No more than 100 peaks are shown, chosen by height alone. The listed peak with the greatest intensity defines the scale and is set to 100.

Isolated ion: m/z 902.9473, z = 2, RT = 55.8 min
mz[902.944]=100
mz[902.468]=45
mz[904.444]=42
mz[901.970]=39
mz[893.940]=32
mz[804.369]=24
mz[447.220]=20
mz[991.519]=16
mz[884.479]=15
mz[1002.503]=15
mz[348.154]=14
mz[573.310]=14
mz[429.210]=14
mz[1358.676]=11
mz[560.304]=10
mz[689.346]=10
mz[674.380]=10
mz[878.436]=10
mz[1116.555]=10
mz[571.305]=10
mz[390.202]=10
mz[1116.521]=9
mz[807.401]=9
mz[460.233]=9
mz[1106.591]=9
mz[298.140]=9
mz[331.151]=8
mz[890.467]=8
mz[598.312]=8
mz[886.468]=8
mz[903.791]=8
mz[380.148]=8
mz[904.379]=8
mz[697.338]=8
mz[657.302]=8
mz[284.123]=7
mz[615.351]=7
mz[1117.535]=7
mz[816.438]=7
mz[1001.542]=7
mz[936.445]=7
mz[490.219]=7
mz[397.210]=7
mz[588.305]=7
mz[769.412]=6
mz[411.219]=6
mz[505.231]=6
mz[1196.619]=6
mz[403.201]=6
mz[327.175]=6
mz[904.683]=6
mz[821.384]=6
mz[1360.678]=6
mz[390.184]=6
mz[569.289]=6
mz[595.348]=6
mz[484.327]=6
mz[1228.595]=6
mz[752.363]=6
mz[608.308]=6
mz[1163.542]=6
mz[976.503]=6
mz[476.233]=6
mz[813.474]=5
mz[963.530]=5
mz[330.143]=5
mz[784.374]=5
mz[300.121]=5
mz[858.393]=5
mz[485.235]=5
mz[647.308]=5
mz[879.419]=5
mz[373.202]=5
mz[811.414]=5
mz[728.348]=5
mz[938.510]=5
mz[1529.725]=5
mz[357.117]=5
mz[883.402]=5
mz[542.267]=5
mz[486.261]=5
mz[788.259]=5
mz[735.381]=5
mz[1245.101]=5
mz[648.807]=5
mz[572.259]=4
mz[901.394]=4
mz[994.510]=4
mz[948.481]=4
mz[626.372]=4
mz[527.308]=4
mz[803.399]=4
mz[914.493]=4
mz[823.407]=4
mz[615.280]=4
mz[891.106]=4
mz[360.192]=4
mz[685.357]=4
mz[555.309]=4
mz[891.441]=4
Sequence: [Acetyl]-FGTVLENVVFDEHTR
Confidence: probable, 90%
Molecular formula: C81H121N21O26; Precursor mass error: +0.5 ppm; Bonds covered: 9 of 14; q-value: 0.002; Residues whose order the peaks leave open: F1-T3, E12-H13, T14-R15
Fragment annotation:
mz,ion
542.267,y4
657.302,y5
804.369,y6
1002.503,y8
1116.555,y9
1358.676,y11
348.154,b3
447.220,b4
560.304,b5
689.346,b6
803.399,b7
1001.542,b9
1529.725,b13
330.143,b3-H2O
429.210,b4-H2O
893.940,precursor-H2O(2+)
902.944,precursor(2+)

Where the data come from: Biological source: Arabidopsis thaliana. Sample details: extract: IgG bead affinity purification, in-gel tryptic digest. Digestion: trypsin. The mass spectrometer was maXis.